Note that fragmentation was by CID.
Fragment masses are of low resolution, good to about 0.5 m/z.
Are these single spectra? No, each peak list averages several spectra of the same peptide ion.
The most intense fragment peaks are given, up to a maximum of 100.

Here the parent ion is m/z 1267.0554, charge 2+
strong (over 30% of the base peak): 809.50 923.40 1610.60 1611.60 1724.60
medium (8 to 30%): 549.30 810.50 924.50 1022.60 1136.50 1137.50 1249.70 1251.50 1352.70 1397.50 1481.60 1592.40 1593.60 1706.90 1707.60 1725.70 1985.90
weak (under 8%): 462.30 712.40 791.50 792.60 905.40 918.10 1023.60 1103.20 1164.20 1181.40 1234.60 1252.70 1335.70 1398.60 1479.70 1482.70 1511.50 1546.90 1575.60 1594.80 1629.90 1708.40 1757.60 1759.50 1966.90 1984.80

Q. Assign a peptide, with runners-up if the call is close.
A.
1. SVLAEFEEM(ox)ETDNVNPYSESAR - very strong

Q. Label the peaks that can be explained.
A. 923.40 y8, 809.50 y7, 1610.60 b14, 1611.60 b14 M+1, 1724.60 b15, 924.50 y8 M+1, 1725.70 b15 M+1, 1136.50 y10, 810.50 y7 M+1, 1707.60 b15-NH3, 1397.50 b12, 1251.50 y11, 1352.70 y12, 549.30 y5, 1137.50 y10 M+1, 1706.90 b15-H2O, 1985.90 b17 M+1, 1022.60 y9, 1481.60 y13, 1234.60 y11-NH3, 1023.60 y9 M+1, 1511.50 b13, 1984.80 b17, 1181.40 b10, 1708.40 b15-NH3 M+1, 1252.70 y11 M+1, 1757.60 y15, 791.50 y7-H2O, 1335.70 y12-NH3, 1398.60 b12 M+1, 1482.70 y13 M+1, 1966.90 b17-H2O, 712.40 y6, 462.30 y4